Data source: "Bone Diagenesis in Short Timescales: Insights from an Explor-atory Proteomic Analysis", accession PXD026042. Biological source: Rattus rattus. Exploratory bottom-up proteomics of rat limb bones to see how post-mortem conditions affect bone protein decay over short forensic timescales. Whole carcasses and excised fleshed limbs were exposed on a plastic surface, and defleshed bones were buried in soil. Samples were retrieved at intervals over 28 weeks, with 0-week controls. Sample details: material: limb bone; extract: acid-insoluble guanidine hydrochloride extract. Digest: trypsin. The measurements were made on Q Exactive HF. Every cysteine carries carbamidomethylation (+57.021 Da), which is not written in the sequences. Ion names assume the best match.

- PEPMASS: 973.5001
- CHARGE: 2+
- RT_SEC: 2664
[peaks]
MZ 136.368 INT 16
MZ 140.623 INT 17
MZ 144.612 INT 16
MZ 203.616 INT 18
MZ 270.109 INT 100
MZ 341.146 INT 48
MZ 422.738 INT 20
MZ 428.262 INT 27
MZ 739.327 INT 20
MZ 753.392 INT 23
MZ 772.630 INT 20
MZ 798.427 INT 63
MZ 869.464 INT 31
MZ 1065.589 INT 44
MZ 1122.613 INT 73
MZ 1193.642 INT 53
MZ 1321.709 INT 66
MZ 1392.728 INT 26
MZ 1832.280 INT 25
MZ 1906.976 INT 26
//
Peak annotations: 428.262 -> y4, 798.427 -> y7, 869.464 -> y8, 1065.589 -> y10, 1122.613 -> y11, 1193.642 -> y12, 1321.709 -> y14, 1392.728 -> y15, 270.109 -> PGD internal, 341.146 -> PGDA internal
Proposed peptide: VGQPGDAGAAGPVAPLCPGRV
How sure: good, 90%
Alternatives: none found
Formula: C83H136N26O26S; Calculated mass: 1944.9840 Da; Mass error: +0.9 ppm; Protein: Alpha-2-HS-glycoprotein (Ahsg, P24090); Location: 327-347; Observed mass: 1944.986 Da; Peptide ends: one end was not made by the enzyme; Order not fixed by the main ion series: V1-D6, G8-A9, P12-V13, P15-C17, P18-V21